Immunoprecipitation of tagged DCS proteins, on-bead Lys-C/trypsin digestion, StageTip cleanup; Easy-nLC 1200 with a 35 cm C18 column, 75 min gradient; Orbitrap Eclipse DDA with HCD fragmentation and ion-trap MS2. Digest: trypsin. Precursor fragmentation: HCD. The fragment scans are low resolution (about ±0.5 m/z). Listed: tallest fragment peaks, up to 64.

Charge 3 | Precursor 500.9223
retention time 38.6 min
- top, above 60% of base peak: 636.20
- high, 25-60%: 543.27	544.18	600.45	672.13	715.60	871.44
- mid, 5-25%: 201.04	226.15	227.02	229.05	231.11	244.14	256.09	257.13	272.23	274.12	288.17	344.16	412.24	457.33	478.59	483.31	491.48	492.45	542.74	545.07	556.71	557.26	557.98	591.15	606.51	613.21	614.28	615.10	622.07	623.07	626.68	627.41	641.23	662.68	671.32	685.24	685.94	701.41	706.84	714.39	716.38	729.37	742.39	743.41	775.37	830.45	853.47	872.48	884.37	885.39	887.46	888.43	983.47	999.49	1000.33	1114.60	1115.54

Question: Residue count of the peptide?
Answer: A total of 13 residues.

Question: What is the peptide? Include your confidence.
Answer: ASDLDKEERPEVL
Confidence: very high, 99%

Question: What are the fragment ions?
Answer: 636.20 (b11^2+) | 715.60 (y12^2+) | 672.13 (y11^2+) | 871.44 (y7) | 742.39 (y6) | 274.12 (b3) | 557.98 (y9^2+) | 1114.60 (y9) | 256.09 (b3-H2O) | 872.48 (y7 13C) | 999.49 (y8) | 853.47 (y7-H2O) | 685.24 (b12^2+) | 1115.54 (y9 13C) | 1000.33 (y8 13C) | 457.33 (y4) | 231.11 (y2)